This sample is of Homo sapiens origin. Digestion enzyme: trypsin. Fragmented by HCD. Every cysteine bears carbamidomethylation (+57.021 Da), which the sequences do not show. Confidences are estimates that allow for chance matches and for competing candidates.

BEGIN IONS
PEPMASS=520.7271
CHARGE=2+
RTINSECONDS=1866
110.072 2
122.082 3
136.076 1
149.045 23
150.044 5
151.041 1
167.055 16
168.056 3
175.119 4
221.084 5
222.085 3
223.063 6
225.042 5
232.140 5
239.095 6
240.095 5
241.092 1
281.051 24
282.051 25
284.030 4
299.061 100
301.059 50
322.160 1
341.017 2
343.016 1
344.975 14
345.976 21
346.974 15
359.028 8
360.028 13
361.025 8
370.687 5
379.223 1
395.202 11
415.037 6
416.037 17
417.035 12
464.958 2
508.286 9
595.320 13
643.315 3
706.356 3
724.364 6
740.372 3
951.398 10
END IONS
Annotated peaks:
- 595.320: y5
- 395.202: y3
- 508.286: y4
- 724.364: y6
- 232.140: y2
- 175.119: y1
- 706.356: y6-H2O
- 136.076: immonium Y
Interpretation: [Acetyl]-CNESLYGR (fairly confident)
Modifications: acetylation on the N-terminus
Precursor mass error: +0.3 ppm
Explained intensity: 11%
From protein: Four and a half LIM domains protein 3 (FHL3, Q13643)
Species: Homo sapiens
Observed mass: 1039.440 Da
Order not fixed by the main ion series: C1-N2